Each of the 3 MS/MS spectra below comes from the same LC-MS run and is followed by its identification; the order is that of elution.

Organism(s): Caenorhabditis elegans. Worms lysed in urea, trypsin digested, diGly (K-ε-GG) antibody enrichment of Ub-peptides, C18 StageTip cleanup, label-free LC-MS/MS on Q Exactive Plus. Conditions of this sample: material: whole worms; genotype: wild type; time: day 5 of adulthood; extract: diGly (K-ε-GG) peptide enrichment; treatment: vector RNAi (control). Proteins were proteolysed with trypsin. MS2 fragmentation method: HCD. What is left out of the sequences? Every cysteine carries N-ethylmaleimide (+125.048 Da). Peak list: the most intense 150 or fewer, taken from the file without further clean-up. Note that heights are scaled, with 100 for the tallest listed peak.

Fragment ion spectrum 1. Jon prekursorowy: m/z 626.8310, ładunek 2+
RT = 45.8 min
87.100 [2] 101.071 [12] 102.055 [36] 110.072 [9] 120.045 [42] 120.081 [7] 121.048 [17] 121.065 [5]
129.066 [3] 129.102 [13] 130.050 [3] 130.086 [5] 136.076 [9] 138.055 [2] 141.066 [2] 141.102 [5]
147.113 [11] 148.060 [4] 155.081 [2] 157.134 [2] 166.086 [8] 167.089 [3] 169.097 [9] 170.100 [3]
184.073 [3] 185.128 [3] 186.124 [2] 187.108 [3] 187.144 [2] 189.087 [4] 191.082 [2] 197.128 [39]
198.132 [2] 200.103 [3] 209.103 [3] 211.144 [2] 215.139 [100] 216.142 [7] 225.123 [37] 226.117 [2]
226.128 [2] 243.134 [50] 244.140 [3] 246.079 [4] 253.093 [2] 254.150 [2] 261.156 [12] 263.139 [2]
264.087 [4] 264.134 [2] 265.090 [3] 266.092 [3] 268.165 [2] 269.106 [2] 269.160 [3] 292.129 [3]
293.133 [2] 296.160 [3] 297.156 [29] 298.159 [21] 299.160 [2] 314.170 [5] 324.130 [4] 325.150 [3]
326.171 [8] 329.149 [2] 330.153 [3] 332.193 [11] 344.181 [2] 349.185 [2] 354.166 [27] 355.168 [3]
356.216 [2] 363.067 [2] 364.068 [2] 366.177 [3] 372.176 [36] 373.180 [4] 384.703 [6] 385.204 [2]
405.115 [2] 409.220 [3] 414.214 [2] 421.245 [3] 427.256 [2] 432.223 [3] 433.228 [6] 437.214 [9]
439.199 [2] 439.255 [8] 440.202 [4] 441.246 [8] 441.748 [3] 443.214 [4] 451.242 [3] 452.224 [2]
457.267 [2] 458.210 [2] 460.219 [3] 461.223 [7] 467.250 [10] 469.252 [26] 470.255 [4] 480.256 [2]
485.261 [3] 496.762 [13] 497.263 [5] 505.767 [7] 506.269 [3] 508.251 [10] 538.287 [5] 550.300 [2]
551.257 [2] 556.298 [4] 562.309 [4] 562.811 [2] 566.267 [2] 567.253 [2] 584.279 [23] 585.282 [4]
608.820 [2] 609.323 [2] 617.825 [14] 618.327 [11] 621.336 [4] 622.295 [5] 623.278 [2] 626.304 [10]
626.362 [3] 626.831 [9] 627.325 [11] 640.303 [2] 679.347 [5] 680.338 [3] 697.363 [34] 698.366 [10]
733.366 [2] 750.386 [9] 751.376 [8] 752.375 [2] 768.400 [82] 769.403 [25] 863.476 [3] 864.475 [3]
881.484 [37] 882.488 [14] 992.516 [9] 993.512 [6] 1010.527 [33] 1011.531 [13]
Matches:
* ELEIALDHANK, secure
Matched intensity: 66%
Observed mass: 1251.647 Da
Fragment annotation:
  102.055 a1
  110.072 imm. H
  129.102 y1-H2O
  130.086 y1-NH3
  147.113 y1
  157.134 int. IA-CO
  185.128 int. IA
  209.103 int. HA
  215.139 a2
  216.142 a2 M+1
  225.123 b2-H2O
  226.128 b2-H2O M+1
  243.134 b2
  244.140 b2 M+1
  253.093 int. DH
  261.156 y2
  296.160 int. EIA-H2O
  314.170 int. EIA
  324.130 int. DHA
  332.193 y3
  344.181 a3
  349.185 y6(2+)
  354.166 b3-H2O
  355.168 b3-H2O M+1
  356.216 int. LEI
  366.177 int. LDH
  372.176 b3
  373.180 b3 M+1
  384.703 y7(2+)
  385.204 y7(2+) M+1
  427.256 int. LEIA
  437.214 int. ALDH
  441.246 y8(2+)
  441.748 y8(2+) M+1
  451.242 y4-H2O
  452.224 y4-NH3
  457.267 a4
  467.250 b4-H2O
  469.252 y4
  470.255 y4 M+1
  485.261 b4
  505.767 y9(2+)
  506.269 y9(2+) M+1
  538.287 b5-H2O
  556.298 b5
  562.309 y10(2+)
  562.811 y10(2+) M+1
  566.267 y5-H2O
  567.253 y5-NH3
  584.279 y5
  585.282 y5 M+1
  617.825 parent-H2O(2+)
  618.327 parent-H2O(2+) M+1
  626.831 parent(2+)
  679.347 y6-H2O
  680.338 y6-NH3
  697.363 y6
  698.366 y6 M+1
  750.386 y7-H2O
  751.376 y7-NH3
  752.375 y7-NH3 M+1
  768.400 y7
  769.403 y7 M+1
  863.476 y8-H2O
  864.475 y8-H2O M+1
  881.484 y8
  882.488 y8 M+1
  1010.527 y9
  1011.531 y9 M+1

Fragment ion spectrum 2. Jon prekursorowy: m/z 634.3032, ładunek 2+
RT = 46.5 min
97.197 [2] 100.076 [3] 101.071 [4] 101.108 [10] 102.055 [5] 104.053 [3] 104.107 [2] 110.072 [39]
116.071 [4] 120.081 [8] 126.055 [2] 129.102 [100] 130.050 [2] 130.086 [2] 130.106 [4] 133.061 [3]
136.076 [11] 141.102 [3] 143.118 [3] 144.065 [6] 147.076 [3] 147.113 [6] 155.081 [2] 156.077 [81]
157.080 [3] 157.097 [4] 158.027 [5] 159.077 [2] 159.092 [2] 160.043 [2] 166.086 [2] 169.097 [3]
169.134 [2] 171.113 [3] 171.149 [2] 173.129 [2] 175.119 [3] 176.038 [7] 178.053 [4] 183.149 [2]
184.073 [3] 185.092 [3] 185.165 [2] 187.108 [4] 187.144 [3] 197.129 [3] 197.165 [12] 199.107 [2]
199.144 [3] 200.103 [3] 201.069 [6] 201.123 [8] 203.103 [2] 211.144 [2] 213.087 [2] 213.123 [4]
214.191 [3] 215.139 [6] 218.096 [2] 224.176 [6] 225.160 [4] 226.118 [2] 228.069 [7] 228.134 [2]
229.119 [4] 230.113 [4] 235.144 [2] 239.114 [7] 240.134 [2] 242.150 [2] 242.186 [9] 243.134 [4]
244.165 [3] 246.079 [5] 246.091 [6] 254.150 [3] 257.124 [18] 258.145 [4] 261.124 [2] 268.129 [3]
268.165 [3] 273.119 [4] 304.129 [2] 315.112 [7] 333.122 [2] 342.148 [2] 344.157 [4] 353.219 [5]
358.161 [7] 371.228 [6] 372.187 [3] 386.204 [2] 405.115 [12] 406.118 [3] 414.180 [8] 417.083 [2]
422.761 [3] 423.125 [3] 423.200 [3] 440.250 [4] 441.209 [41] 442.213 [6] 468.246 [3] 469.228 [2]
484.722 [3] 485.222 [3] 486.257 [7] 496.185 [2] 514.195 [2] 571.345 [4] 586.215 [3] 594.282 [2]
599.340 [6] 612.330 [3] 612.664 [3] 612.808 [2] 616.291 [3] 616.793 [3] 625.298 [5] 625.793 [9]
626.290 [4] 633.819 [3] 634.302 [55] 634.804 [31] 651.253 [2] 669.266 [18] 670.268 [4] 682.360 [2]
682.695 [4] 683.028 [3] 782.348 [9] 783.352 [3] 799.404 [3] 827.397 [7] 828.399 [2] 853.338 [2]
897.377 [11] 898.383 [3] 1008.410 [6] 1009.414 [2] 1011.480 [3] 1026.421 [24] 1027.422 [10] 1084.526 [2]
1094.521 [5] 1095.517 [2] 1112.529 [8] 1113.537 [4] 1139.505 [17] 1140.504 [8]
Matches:
* KLEDICPSTH, secure
Matched intensity: 58%
Observed mass: 1266.592 Da
Fragment annotation:
  101.108 a1
  102.055 imm. E
  110.072 imm. H
  156.077 y1
  157.080 y1 M+1
  157.097 int. PS-CO
  185.092 int. PS
  201.123 int. DI-CO
  214.191 a2
  215.139 int. LE-CO
  224.176 b2-H2O
  225.160 b2-NH3
  229.119 int. DI
  239.114 y2-H2O
  242.186 b2
  243.134 int. LE
  257.124 y2
  342.148 int. IC
  344.157 y3
  353.219 b3-H2O
  358.161 int. LED
  371.228 b3
  423.200 y4-H2O
  441.209 y4
  442.213 y4 M+1
  468.246 b4-H2O
  469.228 b4-NH3
  486.257 b4
  514.195 int. CPST
  571.345 a5
  586.215 int. EDIC
  599.340 b5
  625.298 parent-H2O(2+)
  625.793 parent-NH3(2+)
  626.290 parent-NH3(2+) M+1
  634.302 parent(2+)
  634.804 parent(2+) M+1
  651.253 y5-H2O
  669.266 y5
  670.268 y5 M+1
  782.348 y6
  783.352 y6 M+1
  799.404 a6
  827.397 b6
  828.399 b6 M+1
  897.377 y7
  898.383 y7 M+1
  1008.410 y8-H2O
  1009.414 y8-H2O M+1
  1011.480 b8
  1026.421 y8
  1027.422 y8 M+1
  1094.521 b9-H2O
  1095.517 b9-H2O M+1
  1112.529 b9
  1113.537 b9 M+1
  1139.505 y9
  1140.504 y9 M+1

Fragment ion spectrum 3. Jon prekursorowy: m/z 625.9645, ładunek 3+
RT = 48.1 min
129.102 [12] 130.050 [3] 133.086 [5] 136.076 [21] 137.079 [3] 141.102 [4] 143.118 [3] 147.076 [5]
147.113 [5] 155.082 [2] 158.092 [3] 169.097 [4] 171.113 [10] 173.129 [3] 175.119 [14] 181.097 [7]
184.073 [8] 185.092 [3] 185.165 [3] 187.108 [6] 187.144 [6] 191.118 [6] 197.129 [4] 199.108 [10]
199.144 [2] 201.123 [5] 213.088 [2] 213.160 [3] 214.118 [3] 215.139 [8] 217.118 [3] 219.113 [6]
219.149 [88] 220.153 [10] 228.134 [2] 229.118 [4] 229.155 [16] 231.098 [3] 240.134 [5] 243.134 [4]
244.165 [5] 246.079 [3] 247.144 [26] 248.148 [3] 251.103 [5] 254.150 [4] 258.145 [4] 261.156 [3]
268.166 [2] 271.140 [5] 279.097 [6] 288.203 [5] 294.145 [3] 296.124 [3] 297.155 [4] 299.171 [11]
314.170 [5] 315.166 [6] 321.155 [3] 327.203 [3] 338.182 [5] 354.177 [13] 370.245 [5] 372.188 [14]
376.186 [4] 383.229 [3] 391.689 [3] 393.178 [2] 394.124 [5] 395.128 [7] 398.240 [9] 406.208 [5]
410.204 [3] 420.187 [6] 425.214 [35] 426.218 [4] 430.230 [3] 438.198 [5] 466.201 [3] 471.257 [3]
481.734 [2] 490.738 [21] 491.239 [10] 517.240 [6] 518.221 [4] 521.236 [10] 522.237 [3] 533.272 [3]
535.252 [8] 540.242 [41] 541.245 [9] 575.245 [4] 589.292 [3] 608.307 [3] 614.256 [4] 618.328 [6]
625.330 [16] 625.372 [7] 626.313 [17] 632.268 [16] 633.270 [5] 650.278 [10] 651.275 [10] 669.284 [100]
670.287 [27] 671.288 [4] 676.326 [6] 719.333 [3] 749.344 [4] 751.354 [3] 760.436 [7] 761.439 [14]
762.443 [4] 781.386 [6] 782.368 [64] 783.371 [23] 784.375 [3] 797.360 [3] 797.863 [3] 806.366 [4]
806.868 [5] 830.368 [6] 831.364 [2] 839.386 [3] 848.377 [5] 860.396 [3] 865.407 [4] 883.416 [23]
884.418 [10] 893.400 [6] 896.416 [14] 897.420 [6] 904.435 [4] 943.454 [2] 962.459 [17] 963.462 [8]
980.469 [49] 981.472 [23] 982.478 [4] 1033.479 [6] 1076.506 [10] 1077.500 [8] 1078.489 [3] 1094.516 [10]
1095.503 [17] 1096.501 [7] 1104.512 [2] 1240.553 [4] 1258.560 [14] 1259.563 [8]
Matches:
* FVEK[+114.0429]YDPTIEDSYR, secure
Matched intensity: 69%
Observed mass: 1874.872 Da
Fragment annotation:
  136.076 imm. Y
  137.079 imm. Y M+1
  158.092 y1-NH3
  171.113 int. PT-CO
  175.119 y1
  181.097 int. PT-H2O
  185.092 int. DP-CO
  187.144 int. TI-CO
  197.129 int. TI-H2O
  199.108 int. PT
  201.123 int. VE-CO
  213.088 int. DP
  215.139 int. TI
  219.149 a2
  220.153 a2 M+1
  229.118 int. VE
  243.134 int. IE
  247.144 b2
  248.148 b2 M+1
  251.103 int. SY
  279.097 int. YD
  321.155 y2-NH3
  338.182 y2
  354.177 int. EK[+114.0429]-H2O
  372.188 int. EK[+114.0429]
  376.186 b3
  391.689 y6(2+)
  406.208 int. K[+114.0429]Y
  425.214 y3
  426.218 y3 M+1
  471.257 int. VEK[+114.0429]
  481.734 y8-H2O(2+)
  490.738 y8(2+)
  491.239 y8(2+) M+1
  517.240 int. EK[+114.0429]Y-H2O
  521.236 int. K[+114.0429]YD
  522.237 int. K[+114.0429]YD M+1
  535.252 int. EK[+114.0429]Y
  540.242 y4
  541.245 y4 M+1
  618.328 b4
  650.278 int. EK[+114.0429]YD
  669.284 y5
  670.287 y5 M+1
  671.288 y5 M+2
  781.386 b5
  782.368 y6
  783.371 y6 M+1
  784.375 y6 M+2
  806.366 y12-H2O(2+)
  806.868 y12-H2O(2+) M+1
  865.407 y7-H2O
  883.416 y7
  884.418 y7 M+1
  896.416 b6
  897.420 b6 M+1
  962.459 y8-H2O
  963.462 y8-H2O M+1
  980.469 y8
  981.472 y8 M+1
  982.478 y8 M+2
  1076.506 b8-H2O
  1077.500 b8-H2O M+1
  1094.516 b8
  1095.503 y9
  1096.501 y9 M+1
  1240.553 y10-H2O
  1258.560 y10
  1259.563 y10 M+1